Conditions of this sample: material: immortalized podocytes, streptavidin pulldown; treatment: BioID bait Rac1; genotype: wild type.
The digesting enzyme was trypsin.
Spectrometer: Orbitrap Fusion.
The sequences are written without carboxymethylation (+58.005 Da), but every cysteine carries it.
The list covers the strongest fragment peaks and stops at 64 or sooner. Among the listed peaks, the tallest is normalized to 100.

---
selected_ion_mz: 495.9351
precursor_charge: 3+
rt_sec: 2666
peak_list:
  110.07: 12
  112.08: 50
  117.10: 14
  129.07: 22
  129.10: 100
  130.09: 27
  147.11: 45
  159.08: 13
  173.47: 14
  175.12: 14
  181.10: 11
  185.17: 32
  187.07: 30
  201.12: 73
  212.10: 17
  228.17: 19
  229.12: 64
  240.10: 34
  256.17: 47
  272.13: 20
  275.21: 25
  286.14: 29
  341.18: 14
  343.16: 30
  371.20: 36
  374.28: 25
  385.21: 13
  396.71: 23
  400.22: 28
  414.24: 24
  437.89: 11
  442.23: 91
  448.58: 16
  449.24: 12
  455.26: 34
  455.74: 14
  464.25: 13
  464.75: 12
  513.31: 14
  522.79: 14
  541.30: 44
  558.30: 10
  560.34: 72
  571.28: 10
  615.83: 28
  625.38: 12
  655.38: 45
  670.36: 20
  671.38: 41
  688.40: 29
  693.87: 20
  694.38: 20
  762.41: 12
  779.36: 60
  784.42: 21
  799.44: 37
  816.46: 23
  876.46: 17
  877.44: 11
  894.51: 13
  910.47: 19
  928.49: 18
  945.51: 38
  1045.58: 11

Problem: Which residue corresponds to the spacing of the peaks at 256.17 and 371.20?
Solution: The gap is 115.03, which matches aspartate (D), residue mass 115.03.

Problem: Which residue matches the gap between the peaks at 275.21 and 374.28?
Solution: The residue matching the gap of 99.07 is valine (V), residue mass 99.07.

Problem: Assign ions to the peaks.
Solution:
147.11: y1
275.21: y2
374.28: y3
560.34: y5
688.40: y6
816.46: y7
945.51: y8
522.79: y9++
558.30: y10++
615.83: y11++
256.17: b2
371.20: b3
442.23: b4
541.30: b5
129.10: y1-H2O
130.09: y1-NH3
671.38: y6-NH3
799.44: y7-NH3
400.22: y7-NH3++
928.49: y8-NH3
464.25: y8-H2O++
464.75: y8-NH3++
228.17: a2
414.24: a4
513.31: a5
159.08: int(DA-CO)
187.07: int(DA)
201.12: int(VE-CO)
229.12: int(VE)
286.14: int(DAV)

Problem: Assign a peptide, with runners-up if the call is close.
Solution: [Formyl]-VKDAVEQQGEVKK
How sure: strong

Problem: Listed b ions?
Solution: b2, b3, b4 and b5.